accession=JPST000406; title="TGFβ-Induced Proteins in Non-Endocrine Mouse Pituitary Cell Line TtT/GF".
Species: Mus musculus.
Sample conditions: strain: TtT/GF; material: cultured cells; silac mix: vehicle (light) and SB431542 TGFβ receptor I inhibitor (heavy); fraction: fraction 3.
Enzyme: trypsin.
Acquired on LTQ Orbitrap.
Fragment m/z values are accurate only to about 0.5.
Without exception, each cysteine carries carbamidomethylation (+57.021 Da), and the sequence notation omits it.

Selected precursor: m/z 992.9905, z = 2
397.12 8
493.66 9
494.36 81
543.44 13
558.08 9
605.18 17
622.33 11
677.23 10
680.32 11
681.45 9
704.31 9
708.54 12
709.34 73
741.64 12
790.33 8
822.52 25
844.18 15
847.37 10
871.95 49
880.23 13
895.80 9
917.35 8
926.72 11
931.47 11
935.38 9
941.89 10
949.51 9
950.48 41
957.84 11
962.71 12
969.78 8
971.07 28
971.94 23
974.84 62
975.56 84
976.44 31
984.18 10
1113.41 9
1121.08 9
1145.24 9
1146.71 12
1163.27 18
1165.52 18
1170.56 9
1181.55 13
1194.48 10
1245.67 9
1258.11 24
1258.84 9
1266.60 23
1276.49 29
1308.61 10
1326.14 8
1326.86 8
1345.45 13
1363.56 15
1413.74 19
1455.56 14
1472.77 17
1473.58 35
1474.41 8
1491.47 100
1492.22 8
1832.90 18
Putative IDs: {"SYFSSFTDDIISQPMLK(+6)": "99%"}
Modifications: a heavy SILAC label on K17
Chemical formula: C84[13C]6H135N19O29S
Calculated monoisotopic mass: 1983.9595 Da
Explained intensity: 42%
Fragment annotation:
ion	m/z
y3	397.12
y4	494.36
y5	622.33
y6	709.34
y7	822.52
b8-H2O	917.35
b8 or y8	935.38
y16 2+	949.51
precursor-H2O 2+	984.18
b10	1163.27
y10	1165.52
y11	1266.60
b11	1276.49
b12-H2O	1345.45
b12	1363.56
y12	1413.74
b13-H2O	1473.58
b13-H2O isotope	1474.41
b13	1491.47
b16	1832.90